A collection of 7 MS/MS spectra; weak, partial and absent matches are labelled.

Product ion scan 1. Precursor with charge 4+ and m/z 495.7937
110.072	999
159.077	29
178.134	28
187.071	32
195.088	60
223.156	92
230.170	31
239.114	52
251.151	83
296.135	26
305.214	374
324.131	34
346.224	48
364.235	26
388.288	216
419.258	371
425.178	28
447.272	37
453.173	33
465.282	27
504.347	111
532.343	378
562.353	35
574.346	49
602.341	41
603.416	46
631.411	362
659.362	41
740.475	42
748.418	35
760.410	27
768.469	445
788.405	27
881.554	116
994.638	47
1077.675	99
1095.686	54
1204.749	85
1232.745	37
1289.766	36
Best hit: (+304.21)-NLVHIITHGEE(-18.01)K(+304.21) [possible] or (+304.21)-NLVHIITHGE(-18.01)EK(+304.21) [unlikely]
Protein's organism: Homo sapiens
Peak identities (first sequence): 562.35: y2+ +E(-18.01)K(+304.21), 748.42: y4+ +GE, 419.26: b1+ +(+304.21)-N, 532.34: b2+ +L, 631.41: b3+ +V, 768.47: b4+ +H, 881.55: b5+ +I, 994.64: b6+ +I, 1095.69: b7+ +T, 1232.75: b8+ +H, 1289.77: b9+ +G, 1077.68: b7-H2O+, 504.35: a2+, 603.42: a3+, 740.48: a4+, 1204.75: a8+, 159.08: internal GE-CO, 187.07: internal GE, 195.09: internal HG, 223.16: internal HI-CO, 239.11: internal TH, 251.15: internal HI, 296.14: internal THG, 324.13: internal HGE, 364.24: internal HII, 425.18: internal THGE, 465.28: internal HIIT, 110.07: immonium H, 305.21: intact tag

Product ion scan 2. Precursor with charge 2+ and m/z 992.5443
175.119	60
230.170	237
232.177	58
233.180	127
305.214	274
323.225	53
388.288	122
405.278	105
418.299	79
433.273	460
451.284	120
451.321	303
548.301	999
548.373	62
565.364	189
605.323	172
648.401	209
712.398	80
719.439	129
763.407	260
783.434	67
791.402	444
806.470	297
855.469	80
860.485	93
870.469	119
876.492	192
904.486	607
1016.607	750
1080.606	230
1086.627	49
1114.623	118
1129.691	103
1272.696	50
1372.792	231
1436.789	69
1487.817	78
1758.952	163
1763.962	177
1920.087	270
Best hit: (+304.21)-QN(+0.98)GWLPISAM(+15.99)NK(+304.21) [confident]
Formula: C76[13C]14H144N18[15N]4O25S
Error: -0.2 ppm
Protein's organism: Homo sapiens
Peak identities: 451.32: y1+ +K(+304.21), 565.36: y2+ +N, 712.40: y3+ +M(+15.99), 783.43: y4+ +A, 870.47: y5+ +S, 1080.61: y7+ +PI, 1436.79: y10+ +GWL, 433.27: b1+ +(+304.21)-Q, 548.30: b2+ +N(+0.98), 605.32: b3+ +G, 791.40: b4+ +W, 904.49: b5+ +L, 1114.62: b7+ +PI, 1272.70: b9+ +SA, 648.40: y3-CH4SO+, 719.44: y4-CH4SO+, 806.47: y5-CH4SO+, 1016.61: y7-CH4SO+, 1129.69: y8-CH4SO+, 1372.79: y10-CH4SO+, 1487.82: y11-CH4SO+, 405.28: a1+, 763.41: a4+, 876.49: a5+, 1086.63: a7+, 305.21: intact tag

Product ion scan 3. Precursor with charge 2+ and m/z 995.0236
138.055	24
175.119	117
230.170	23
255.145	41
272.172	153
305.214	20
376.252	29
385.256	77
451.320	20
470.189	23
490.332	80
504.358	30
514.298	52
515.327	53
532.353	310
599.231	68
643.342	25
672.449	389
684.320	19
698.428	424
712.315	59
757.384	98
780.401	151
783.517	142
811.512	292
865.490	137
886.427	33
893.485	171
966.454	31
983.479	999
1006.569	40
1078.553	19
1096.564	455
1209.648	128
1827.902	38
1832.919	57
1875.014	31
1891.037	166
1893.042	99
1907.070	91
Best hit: [+304.2071]-ARPC[+47.9847]IIPENEEIPR [possible]
Peak identities: 175.12: y1+ +R, 272.17: y2+ +P, 385.26: y3+ +I, 514.30: y4+ +E, 643.34: y5+ +E, 757.38: y6+ +N, 886.43: y7+ +E, 983.48: y8+ +P, 1096.56: y9+ +I, 1209.65: y10+ +I, 376.25: b1+ +[+304.2071]-A, 532.35: b2+ +R, 780.40: b4+ +PC[+47.9847], 893.49: b5+ +I, 1006.57: b6+ +I, 255.15: y2-NH3+, 966.45: y8-NH3+, 1078.55: y9-H2O+, 515.33: b2-NH3+, 504.36: a2+, 865.49: a5+, 470.19: internal PENE, 599.23: internal PENEE, 712.32: internal PENEEI, 305.21: intact tag

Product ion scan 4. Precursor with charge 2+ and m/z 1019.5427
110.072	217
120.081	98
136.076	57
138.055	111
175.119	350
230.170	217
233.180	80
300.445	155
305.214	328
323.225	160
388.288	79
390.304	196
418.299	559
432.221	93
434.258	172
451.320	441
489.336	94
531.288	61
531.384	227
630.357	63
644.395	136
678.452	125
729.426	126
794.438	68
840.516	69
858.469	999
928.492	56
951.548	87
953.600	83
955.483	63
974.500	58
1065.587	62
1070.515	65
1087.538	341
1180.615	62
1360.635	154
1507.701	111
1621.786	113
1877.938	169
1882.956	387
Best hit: (+304.21)-LLFSADNN(+0.98)EVVVGAER [confident]
Formula: C83[13C]7H145N21[15N]2O30
Error: +0.3 ppm
Protein's organism: Homo sapiens
Peak identities: 175.12: y1+ +R, 432.22: y4+ +GAE, 531.29: y5+ +V, 630.36: y6+ +V, 729.43: y7+ +V, 858.47: y8+ +E, 1087.54: y10+ +NN(+0.98), 1360.64: y13+ +SAD, 1507.70: y14+ +F, 418.30: b1+ +(+304.21)-L, 531.38: b2+ +L, 678.45: b3+ +F, 951.55: b6+ +SAD, 1065.59: b7+ +N, 1180.62: b8+ +N(+0.98), 955.48: y9-H2O+, 1070.52: y10-NH3+, 390.30: a1+, 120.08: immonium F, 305.21: intact tag

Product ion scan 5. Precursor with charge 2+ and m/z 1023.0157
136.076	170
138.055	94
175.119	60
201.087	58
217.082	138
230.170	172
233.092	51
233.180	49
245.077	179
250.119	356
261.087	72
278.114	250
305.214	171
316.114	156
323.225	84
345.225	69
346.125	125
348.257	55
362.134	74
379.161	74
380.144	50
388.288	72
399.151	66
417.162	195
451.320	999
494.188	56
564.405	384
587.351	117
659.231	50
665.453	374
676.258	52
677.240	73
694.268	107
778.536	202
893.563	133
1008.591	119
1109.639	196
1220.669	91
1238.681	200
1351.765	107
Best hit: NYTDEAIETDDLTIK(+304.21) [confident]
Formula: C82[13C]7H142N18[15N]2O34
Error: -0.2 ppm
Protein's organism: Homo sapiens
Peak identities: 451.32: y1+ +K(+304.21), 564.41: y2+ +I, 665.45: y3+ +T, 778.54: y4+ +L, 893.56: y5+ +D, 1008.59: y6+ +D, 1109.64: y7+ +T, 1238.68: y8+ +E, 1351.77: y9+ +I, 278.11: b2+ +NY, 379.16: b3+ +T, 494.19: b4+ +D, 694.27: b6+ +EA, 1220.67: y8-H2O+, 261.09: b2-NH3+, 362.13: b3-NH3+, 676.26: b6-H2O+, 677.24: b6-NH3+, 250.12: a2+, 201.09: internal EA, 217.08: internal TD, 245.08: internal DE, 316.11: internal DEA, 346.13: internal TDE, 380.14: internal YTD, 417.16: internal TDEA, 136.08: immonium Y, 305.21: intact tag

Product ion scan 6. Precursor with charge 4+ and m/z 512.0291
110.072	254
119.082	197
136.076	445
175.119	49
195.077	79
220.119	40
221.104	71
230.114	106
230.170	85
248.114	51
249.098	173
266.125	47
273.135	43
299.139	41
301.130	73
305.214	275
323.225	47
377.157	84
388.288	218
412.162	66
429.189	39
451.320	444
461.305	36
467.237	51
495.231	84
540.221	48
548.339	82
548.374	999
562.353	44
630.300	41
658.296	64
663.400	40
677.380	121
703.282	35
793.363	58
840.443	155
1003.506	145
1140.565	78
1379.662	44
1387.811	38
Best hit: TQQHYYEK(+304.21)DPK(+304.21) [confident]
Formula: C80[13C]14H143N19[15N]4O27
Error: -0.1 ppm
Peak identities: 451.32: y1+ +K(+304.21), 548.37: y2+ +P, 663.40: y3+ +D, 1387.81: y6+ +YEK(+304.21), 230.11: b2+ +TQ, 495.23: b4+ +QH, 658.30: b5+ +Y, 467.24: a4+, 630.30: a5+, 266.13: internal QH, 273.14: internal HY-CO, 301.13: internal HY, 429.19: internal QHY, 548.34: internal K(+304.21)D, 562.35: internal EK(+304.21), 677.38: internal EK(+304.21)D, 840.44: internal YEK(+304.21)D, 110.07: immonium H, 136.08: immonium Y, 305.21: intact tag

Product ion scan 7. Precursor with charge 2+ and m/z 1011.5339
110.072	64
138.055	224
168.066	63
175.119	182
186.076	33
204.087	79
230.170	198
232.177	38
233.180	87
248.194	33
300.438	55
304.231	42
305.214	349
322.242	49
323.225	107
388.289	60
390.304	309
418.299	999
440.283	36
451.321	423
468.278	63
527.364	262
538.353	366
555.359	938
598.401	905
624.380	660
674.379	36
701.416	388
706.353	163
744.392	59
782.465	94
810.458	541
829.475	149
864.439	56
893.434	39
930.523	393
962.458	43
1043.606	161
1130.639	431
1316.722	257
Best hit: [+304.2071]-LHC[+47.9847]WSLTQYSK[+304.2071] [possible]
Peak identities: 451.32: y1+ +K[+304.2071], 538.35: y2+ +S, 701.42: y3+ +Y, 829.48: y4+ +Q, 930.52: y5+ +T, 1043.61: y6+ +L, 1130.64: y7+ +S, 1316.72: y8+ +W, 418.30: b1+ +[+304.2071]-L, 555.36: b2+ +H, 706.35: b3+ +C[+47.9847], 390.30: a1+, 527.36: a2+, 110.07: immonium H, 305.21: intact tag

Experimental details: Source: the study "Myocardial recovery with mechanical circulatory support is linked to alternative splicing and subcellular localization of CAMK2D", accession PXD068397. Source organism: Homo sapiens. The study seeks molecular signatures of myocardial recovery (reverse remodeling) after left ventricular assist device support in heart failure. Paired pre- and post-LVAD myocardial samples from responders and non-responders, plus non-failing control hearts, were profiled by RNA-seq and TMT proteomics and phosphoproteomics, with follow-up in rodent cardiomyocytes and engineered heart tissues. The digest was prepared with trypsin. The instrument used was Q Exactive HF-X. Fragment m/z values are singly charged equivalents where a charge could be assigned, and as recorded otherwise.